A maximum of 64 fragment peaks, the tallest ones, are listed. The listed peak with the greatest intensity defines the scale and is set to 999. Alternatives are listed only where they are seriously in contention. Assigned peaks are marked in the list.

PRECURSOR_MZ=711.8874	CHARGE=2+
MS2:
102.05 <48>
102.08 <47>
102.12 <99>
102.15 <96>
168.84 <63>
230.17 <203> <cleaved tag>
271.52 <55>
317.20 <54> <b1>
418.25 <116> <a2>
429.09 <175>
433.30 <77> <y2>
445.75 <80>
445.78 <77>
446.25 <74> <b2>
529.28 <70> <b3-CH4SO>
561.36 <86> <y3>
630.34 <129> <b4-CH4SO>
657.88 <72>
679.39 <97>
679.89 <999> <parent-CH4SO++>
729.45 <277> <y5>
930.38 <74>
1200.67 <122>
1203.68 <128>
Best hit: [TMT6plex]-SEM[Oxidation]TPAQGK[TMT6plex] 0.99
Mods: a TMT 6/10/11-plex tag on the N-terminus, oxidation on M3 and a TMT 6/10/11-plex tag on K9
Formula: C54[13C]8H105N13[15N]2O20S
Monoisotopic mass: 1421.7590 Da
Precursor error: +0.9 ppm
Intensity explained: 63%
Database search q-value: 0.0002
Protein match: Ribosome-binding protein 1 (Rrbp1, F1M853)
Protein positions: 652-660
Protein's organism: Rattus norvegicus
Measured neutral mass: 1421.760 Da

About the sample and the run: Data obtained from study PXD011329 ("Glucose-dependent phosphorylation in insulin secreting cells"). This sample is of Rattus norvegicus origin. The peptides result from digestion with trypsin. Spectra from LTQ Orbitrap Elite.